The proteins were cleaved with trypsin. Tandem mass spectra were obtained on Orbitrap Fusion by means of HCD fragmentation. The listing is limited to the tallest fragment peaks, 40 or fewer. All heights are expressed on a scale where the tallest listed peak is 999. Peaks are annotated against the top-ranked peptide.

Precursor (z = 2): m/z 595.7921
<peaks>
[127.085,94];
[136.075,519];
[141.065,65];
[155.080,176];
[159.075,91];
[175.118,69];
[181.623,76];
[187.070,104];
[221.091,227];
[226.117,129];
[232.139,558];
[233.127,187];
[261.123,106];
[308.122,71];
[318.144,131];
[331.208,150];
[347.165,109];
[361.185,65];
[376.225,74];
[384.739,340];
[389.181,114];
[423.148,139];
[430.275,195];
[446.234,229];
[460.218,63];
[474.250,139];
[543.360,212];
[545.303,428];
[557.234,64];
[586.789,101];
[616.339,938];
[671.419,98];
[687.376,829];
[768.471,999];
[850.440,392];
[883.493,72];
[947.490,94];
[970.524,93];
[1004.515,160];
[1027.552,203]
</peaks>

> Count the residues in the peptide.
The peptide has 12 residues.

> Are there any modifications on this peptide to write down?
Nope.

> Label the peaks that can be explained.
{"175.12": "y1", "232.14": "y2", "347.17": "y3", "446.23": "y4", "545.30": "y5", "616.34": "y6", "687.38": "y7", "850.44": "y8", "947.49": "y9", "474.25": "y9++", "1004.52": "y10", "187.07": "b2", "557.23": "b6-H2O", "159.08": "a2", "586.79": "precursor-H2O++", "127.09": "internal-GP-CO", "155.08": "internal-GP", "233.13": "internal-PY-CO", "261.12": "internal-PY", "318.14": "internal-GPY", "389.18": "internal-GPYA", "136.08": "immonium Y"}

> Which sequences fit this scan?
GEGPYAAVVDGR (0.99)

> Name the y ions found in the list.
y1, y2, y3, y4, y5, y6, y7, y8, y9 and y10.

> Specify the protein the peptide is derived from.
Protein STRICTOSIDINE SYNTHASE-LIKE 9 (SSL9, Q9M1J6), residues 63 to 74 (shared; other genes: 1).

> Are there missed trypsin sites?
None present.